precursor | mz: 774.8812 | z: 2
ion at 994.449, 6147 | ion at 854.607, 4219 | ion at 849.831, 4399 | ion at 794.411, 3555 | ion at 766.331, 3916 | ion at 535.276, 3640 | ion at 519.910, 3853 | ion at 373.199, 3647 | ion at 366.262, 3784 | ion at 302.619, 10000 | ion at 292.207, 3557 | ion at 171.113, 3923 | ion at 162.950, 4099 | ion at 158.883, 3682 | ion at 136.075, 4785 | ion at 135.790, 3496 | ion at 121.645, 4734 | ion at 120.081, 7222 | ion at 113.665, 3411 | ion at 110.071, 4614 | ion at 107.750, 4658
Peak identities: 120.081 -> immonium F, 994.449 -> y8, 171.113 -> b2, 766.331 -> y6
Best match: IGAAEIIDFDEAER (confidence 60%)

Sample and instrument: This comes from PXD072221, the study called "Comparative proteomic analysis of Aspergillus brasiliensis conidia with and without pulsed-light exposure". The sample under study is from Aspergillus brasiliensis CBS 101740. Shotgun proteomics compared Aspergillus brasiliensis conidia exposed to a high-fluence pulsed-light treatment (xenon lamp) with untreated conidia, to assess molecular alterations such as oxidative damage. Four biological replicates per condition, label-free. The sample: strain: CBS 101740; material: conidia; treatment: pulsed light; dose: 1.24 J/cm2. The peptides come from proteins digested with trypsin. Spectra were acquired on Q Exactive HF.